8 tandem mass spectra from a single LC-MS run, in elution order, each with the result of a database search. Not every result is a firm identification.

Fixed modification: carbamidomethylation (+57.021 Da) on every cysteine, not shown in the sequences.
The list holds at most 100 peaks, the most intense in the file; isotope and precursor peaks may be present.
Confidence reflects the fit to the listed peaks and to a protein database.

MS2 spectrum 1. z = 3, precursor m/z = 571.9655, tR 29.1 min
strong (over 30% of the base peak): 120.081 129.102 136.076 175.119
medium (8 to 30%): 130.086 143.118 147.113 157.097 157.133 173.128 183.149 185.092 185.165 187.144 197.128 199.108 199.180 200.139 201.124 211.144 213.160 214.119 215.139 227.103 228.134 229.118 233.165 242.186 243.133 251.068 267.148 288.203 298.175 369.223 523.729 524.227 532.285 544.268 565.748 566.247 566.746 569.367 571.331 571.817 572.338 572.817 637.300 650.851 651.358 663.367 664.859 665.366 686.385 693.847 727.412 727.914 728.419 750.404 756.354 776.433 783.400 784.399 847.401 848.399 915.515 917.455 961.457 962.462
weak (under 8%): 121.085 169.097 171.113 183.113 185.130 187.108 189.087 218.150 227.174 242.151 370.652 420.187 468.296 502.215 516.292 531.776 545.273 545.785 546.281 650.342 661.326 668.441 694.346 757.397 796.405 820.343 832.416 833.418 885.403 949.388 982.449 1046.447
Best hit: IKLVDVPEM[+15.9949]EYYAK
Confidence: 0.99
Matched peaks:
y1: 147.11
y2: 218.15
y4: 544.27
y6: 820.34
y7: 949.39
y8: 1046.45
y8^2: 523.73
b2: 242.19
b5: 569.37
b6: 668.44
y1-H2O: 129.10
y1-NH3: 130.09
y2-H2O: 200.14
y2-NH3: 201.12
y6-CH4SO: 756.35
y7-CH4SO: 885.40
y8-CH4SO: 982.45
Y immonium: 136.08
y8^2 13C: 524.23
y4 13C: 545.27

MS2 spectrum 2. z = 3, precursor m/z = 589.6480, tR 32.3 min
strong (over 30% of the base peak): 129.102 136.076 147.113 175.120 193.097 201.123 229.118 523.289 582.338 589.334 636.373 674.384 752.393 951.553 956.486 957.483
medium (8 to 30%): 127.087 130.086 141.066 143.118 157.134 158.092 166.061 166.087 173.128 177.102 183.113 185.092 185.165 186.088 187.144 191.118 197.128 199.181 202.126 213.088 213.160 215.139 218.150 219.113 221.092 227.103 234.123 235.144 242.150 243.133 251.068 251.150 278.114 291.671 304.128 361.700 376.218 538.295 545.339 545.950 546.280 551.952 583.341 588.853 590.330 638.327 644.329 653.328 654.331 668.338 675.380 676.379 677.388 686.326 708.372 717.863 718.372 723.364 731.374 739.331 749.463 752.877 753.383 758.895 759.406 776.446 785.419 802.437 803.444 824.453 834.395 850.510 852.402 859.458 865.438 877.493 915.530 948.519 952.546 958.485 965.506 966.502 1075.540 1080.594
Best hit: IHTLEEELQEELKR
Confidence: 0.99
Matched peaks:
y1: 175.12
y4: 545.34
y5: 674.38
y6: 802.44
y7: 915.53
y11^2: 708.37
y12^2: 758.90
y13^3: 551.95
b2: 251.15
b6: 723.36
b7: 852.40
b8: 965.51
y1-NH3: 158.09
y6-NH3: 785.42
b7-H2O: 834.40
b9-H2O: 1075.54
y6 13C: 803.44
b8 13C: 966.50

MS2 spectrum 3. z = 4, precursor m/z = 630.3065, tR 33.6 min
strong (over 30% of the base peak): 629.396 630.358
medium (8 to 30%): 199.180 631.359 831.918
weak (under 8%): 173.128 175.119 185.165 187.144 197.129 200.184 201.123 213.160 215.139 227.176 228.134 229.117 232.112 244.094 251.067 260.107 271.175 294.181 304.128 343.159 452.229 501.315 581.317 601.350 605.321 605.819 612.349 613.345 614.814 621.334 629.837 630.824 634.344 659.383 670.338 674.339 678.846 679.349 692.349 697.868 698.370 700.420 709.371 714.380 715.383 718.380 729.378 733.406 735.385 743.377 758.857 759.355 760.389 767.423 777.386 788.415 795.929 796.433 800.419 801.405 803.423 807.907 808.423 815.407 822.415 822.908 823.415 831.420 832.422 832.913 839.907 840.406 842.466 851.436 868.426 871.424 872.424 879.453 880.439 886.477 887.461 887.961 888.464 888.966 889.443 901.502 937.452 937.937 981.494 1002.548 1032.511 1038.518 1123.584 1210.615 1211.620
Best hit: LLM[+15.9949]ATVDELCQDANKFNNHLR
Confidence: 0.90
Matched peaks:
y1: 175.12
y6: 800.42
y10^2: 614.81
y11^2: 678.85
y12^2: 758.86
y13^2: 815.41
y15^2: 937.45
b2: 227.18
b7: 760.39
b8: 889.44
y2-NH3: 271.18
y10-H2O: 1210.62
y11-NH3^2: 670.34
b8-H2O: 871.42
a2: 199.18
a2 13C: 200.18
y11^2 13C: 679.35
y12^2 13C: 759.36
b8-H2O 13C: 872.42
y10-H2O 13C: 1211.62

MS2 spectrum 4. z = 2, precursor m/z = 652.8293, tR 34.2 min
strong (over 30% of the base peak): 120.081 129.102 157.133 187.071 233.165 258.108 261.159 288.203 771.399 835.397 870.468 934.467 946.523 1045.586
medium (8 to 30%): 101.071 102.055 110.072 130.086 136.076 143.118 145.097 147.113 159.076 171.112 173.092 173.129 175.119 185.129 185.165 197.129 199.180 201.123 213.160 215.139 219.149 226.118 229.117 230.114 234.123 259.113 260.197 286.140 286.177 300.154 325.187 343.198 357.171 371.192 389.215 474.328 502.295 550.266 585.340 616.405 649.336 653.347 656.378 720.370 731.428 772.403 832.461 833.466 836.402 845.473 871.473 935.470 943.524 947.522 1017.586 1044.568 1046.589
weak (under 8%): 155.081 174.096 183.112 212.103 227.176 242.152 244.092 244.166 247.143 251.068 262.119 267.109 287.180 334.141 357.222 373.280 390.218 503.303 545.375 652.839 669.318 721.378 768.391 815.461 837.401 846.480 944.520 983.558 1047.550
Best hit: ADAIVDAVM[+15.9949]DIR
Confidence: 0.99
Matched peaks:
y1: 175.12
y2: 288.20
y4: 550.27
y5: 649.34
y6: 720.37
y7: 835.40
y8: 934.47
y9: 1047.55
b2: 187.07
b3: 258.11
b4: 371.19
y7-CH4SO: 771.40
y8-CH4SO: 870.47
y9-CH4SO: 983.56
a2: 159.08
a3: 230.11
a4: 343.20
VDA internal: 286.14
DAI internal: 300.15
b3 13C: 259.11
y6 13C: 721.38
y7-CH4SO 13C: 772.40
y7 13C: 836.40
y7 13C2: 837.40
y8-CH4SO 13C: 871.47
y8 13C: 935.47
Further peaks fit a co-eluting peptide: LFVTNDAATIIK (2+), giving y1 147.11, y2 260.20, b2 261.16, y3 373.28, y4 474.33, y6 616.41, y7 731.43, y8 845.47, y9 946.52, y10 1045.59

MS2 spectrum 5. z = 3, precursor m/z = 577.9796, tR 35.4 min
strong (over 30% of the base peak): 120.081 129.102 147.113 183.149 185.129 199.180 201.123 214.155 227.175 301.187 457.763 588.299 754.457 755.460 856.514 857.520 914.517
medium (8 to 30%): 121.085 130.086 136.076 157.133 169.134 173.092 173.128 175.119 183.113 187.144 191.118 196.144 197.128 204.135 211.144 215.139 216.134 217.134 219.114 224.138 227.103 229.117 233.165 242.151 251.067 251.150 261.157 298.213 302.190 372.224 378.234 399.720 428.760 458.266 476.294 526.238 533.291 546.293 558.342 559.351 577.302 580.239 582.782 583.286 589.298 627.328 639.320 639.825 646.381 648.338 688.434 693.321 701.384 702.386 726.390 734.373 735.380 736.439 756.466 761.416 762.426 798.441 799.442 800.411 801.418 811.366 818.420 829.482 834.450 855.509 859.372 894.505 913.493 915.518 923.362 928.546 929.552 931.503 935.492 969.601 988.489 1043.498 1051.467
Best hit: EVLILLKDDLGM[+15.9949]DNK
Confidence: 0.45
Other contenders: EVLLLLKDDLGM[+15.9949]DNK (0.45)
These differ only by I and L, which have the same mass.
Matched peaks for the first candidate:
y1: 147.11
y2: 261.16
y5: 580.24
y6: 693.32
y8: 923.36
y9: 1051.47
y9^2: 526.24
y10^2: 582.78
y11^2: 639.32
b2: 229.12
y1-H2O: 129.10
y1-NH3: 130.09
y8-CH4SO: 859.37
a2: 201.12
y10^2 13C: 583.29
y11^2 13C: 639.83

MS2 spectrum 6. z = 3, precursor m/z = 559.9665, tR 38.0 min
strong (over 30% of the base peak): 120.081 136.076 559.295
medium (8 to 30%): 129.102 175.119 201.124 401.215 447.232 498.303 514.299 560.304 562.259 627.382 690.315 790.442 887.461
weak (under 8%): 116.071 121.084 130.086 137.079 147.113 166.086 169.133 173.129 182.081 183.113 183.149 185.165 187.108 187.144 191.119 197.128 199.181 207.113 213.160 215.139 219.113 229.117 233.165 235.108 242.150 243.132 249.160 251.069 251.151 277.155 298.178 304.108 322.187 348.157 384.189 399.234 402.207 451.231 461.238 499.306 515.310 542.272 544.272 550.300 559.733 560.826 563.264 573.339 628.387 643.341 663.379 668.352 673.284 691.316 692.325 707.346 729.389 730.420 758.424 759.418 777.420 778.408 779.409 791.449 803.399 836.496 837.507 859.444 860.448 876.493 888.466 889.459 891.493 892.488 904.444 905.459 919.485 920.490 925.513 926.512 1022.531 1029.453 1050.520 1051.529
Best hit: FAEIVTLTLQDGSQR
Confidence: 0.99
Matched peaks:
y1: 175.12
y4: 447.23
y5: 562.26
y6: 690.32
y7: 803.40
y7^2: 402.21
y8: 904.44
b2: 219.11
b3: 348.16
b4: 461.24
y6-NH3: 673.28
b6-H2O: 643.34
a2: 191.12
F immonium: 120.08
F immonium 13C: 121.08
y5 13C: 563.26
y6 13C: 691.32
y6 13C2: 692.33

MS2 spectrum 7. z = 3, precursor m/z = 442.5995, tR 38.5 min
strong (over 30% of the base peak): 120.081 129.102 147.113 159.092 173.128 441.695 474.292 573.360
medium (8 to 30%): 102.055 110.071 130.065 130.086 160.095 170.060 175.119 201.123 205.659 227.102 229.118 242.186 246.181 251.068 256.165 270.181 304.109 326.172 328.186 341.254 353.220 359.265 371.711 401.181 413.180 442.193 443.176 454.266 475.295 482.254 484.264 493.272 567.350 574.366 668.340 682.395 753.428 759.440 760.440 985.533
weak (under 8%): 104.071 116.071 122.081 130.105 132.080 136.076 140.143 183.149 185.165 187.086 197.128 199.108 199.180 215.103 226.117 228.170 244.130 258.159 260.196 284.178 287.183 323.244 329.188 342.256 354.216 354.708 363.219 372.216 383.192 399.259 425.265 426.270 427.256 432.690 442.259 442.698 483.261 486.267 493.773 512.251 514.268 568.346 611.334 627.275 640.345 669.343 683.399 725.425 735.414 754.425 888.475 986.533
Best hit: LKVPEWVDLVK
Confidence: 0.99
Matched peaks:
y1: 147.11
y2: 246.18
y3: 359.27
y4: 474.29
y5: 573.36
y5^2: 287.18
y6: 759.44
y7: 888.48
y8: 985.53
y8^2: 493.27
b2: 242.19
b3: 341.25
b5: 567.35
b5^2: 284.18
b6: 753.43
b8^2: 484.26
y1-H2O: 129.10
y1-NH3: 130.09
y2-H2O: 228.17
y6-NH3^2: 371.71
b3-H2O: 323.24
b6-H2O: 735.41
VP internal: 197.13
PE-CO internal: 199.11
DL-CO internal: 201.12
VD internal: 215.10
PE internal: 227.10
DL internal: 229.12
VPE internal: 326.17
VDL internal: 328.19
WVD internal: 401.18
PEW internal: 413.18
VDLV internal: 427.26
KVPE internal: 454.27
VPEW internal: 512.25
WVDL internal: 514.27
PEWVD internal: 627.28
E immonium: 102.06
W immonium: 159.09
y1-H2O 13C: 130.11
W immonium 13C: 160.10
VDL internal 13C: 329.19
b3 13C: 342.26
y6-NH3^2 13C: 372.22
y4 13C: 475.30
y8^2 13C: 493.77
y5 13C: 574.37
b6 13C: 754.43
y6 13C: 760.44
y8 13C: 986.53

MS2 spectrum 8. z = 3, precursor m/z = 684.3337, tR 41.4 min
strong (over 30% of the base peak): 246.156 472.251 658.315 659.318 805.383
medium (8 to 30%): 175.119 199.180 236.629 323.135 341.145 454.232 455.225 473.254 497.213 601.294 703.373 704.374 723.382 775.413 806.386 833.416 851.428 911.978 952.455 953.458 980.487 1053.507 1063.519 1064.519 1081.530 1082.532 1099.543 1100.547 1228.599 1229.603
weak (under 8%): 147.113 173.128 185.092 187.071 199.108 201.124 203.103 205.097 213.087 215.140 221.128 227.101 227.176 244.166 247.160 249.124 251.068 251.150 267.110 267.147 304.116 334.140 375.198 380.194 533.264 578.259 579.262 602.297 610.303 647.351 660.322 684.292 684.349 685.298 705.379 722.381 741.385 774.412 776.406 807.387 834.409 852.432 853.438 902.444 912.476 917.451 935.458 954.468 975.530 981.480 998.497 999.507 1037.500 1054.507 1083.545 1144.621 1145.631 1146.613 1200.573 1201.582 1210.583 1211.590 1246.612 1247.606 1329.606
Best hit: ETQLLHEFTFFGEPEAR
Confidence: 0.99
Matched peaks:
y1: 175.12
y2: 246.16
y3: 375.20
y4: 472.25
y4^2: 236.63
y5: 601.29
y6: 658.32
y7: 805.38
y8: 952.46
y9: 1053.51
y10: 1200.57
y11: 1329.61
b6: 722.38
b7: 851.43
b8: 998.50
b9: 1099.54
b10: 1246.61
y4-NH3: 455.23
y15-NH3^2: 902.44
b2-H2O: 213.09
b3-H2O: 341.15
b4-H2O: 454.23
b6-H2O: 704.37
b7-H2O: 833.42
b8-H2O: 980.49
b9-H2O: 1081.53
b10-H2O: 1228.60
a2: 203.10
GE internal: 187.07
EP-CO internal: 199.11
LL-CO internal: 199.18
FG internal: 205.10
FT-CO internal: 221.13
EP internal: 227.10
LL internal: 227.18
FT internal: 249.12
LH internal: 251.15
HE internal: 267.11
FGE internal: 334.14
LHE internal: 380.19
y2 13C: 247.16
y4 13C: 473.25
y5 13C: 602.30
y6 13C: 659.32
y6 13C2: 660.32
b6-H2O 13C: 705.38
y7 13C: 806.39
y7 13C2: 807.39
b7 13C: 852.43
b7 13C2: 853.44
y8 13C: 953.46
y8 13C2: 954.47
b8 13C: 999.51
y9 13C: 1054.51
b9-H2O 13C: 1082.53
b9-H2O 13C2: 1083.55
b9 13C: 1100.55
y10 13C: 1201.58
b10-H2O 13C: 1229.60
b10 13C: 1247.61

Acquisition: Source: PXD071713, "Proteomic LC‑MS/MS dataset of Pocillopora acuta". Sample species: Pocillopora acuta. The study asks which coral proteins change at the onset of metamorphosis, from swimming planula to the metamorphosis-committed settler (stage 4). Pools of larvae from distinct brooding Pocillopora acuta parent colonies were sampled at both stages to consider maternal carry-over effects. Sample details: material: whole larvae (pool of 10); time: planula larva. Cleavage enzyme: trypsin. Instrument = Q Exactive HF; fragmentation = HCD.